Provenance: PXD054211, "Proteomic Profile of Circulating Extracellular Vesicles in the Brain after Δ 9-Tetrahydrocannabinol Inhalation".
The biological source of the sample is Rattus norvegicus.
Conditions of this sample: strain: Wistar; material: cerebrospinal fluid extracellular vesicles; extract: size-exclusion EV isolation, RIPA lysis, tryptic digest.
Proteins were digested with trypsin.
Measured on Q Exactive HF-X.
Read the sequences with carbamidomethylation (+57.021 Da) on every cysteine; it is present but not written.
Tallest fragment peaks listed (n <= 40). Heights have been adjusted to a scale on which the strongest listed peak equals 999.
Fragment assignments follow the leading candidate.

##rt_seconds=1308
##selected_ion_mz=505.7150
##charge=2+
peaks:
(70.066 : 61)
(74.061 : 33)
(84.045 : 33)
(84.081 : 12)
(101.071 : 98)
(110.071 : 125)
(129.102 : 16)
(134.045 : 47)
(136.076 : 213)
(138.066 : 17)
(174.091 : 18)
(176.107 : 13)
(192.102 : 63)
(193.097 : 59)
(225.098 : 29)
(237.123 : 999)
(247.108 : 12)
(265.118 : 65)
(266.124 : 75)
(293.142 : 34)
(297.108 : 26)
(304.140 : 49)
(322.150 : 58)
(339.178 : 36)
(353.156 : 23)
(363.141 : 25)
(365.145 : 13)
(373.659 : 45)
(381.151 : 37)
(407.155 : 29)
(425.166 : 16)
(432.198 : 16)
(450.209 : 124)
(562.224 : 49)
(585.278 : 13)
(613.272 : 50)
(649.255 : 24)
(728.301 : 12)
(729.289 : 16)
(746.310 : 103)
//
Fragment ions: 134.045 (y1) | 297.108 (y2) | 425.166 (y3) | 562.224 (y4) | 649.255 (y5) | 746.310 (y6) | 373.659 (y6++) | 265.118 (b2) | 407.155 (y3-H2O) | 728.301 (y6-H2O) | 729.289 (y6-NH3) | 365.145 (y6-NH3++) | 247.108 (b2-H2O) | 74.061 (a1) | 237.123 (a2) | 225.098 (int SH) | 266.124 (int HQ) | 304.140 (int PSH-H2O) | 322.150 (int PSH) | 353.156 (int SHQ) | 450.209 (int PSHQ) | 613.272 (int PSHQY) | 70.066 (imm P) | 84.045 (imm Q-NH3) | 101.071 (imm Q) | 110.071 (imm H) | 136.076 (imm Y)
Assignment: TYPSHQYD (99%)
Mods: none; Calculated monoisotopic mass: 1009.4141 Da; Matched intensity: 87%; Backbone bonds with an ion: 6 of 7; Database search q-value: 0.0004; Protein's organism: Rattus norvegicus; Order not fixed by the main ion series: T1-Y2